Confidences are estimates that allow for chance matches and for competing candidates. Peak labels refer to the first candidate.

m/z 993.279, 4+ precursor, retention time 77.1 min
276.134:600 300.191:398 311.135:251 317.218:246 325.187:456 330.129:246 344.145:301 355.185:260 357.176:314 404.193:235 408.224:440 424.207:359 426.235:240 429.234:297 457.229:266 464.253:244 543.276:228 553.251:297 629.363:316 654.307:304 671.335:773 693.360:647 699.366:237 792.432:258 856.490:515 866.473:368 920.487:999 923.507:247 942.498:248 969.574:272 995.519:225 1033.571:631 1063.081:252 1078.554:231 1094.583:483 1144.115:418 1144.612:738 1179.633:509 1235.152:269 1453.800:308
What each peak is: 317.218 y3 +GLK, 464.253 y4 +M[Oxidation], 693.360 y6 +TQ, 792.432 y7 +V, 920.487 y9 +GA, 1033.571 y10 +I, 866.473 y16^2, 1094.583 y20^2, 1144.115 y21^2 +V, 1179.633 y22^2 +A, 300.191 b3 +SVL, 429.234 b4 +E, 543.276 b5 +N, 671.335 b6 +Q, 995.519 b9 +PNL, 629.363 y6-CH4SO, 856.490 y9-CH4SO, 969.574 y10-CH4SO, 1235.152 y23-NH3^2, 654.307 b6-NH3, 1078.554 b10-H2O, 276.134 int FQ, 325.187 int PNL, 330.129 int VDD, 344.145 int DDL, 357.176 int LEN, 404.193 int FQQ, 426.235 int PNLT, 457.229 int DDLI, 1144.612 y21^2 13C
Candidate: SVLENQPNLTLFQQAVDDLIIENDKVIGAVTQM[Oxidation]GLK 0.90
Modifications: oxidation on M33 | Share of listed intensity explained: 81% | Backbone bonds with an ion: 15 of 35 | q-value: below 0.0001 | Organism: Aliivibrio salmonicida | Precursor neutral mass: 3969.087 Da

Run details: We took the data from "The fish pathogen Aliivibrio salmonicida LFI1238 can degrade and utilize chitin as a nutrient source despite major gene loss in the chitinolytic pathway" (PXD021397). This one is from Aliivibrio salmonicida LFI1238. Conditions of this sample: strain: LFI1238; medium: minimal medium with 1% beta-chitin as sole carbon source; time: mid-exponential phase. Digest: trypsin. Fragmentation by HCD; spectra measured on Q Exactive.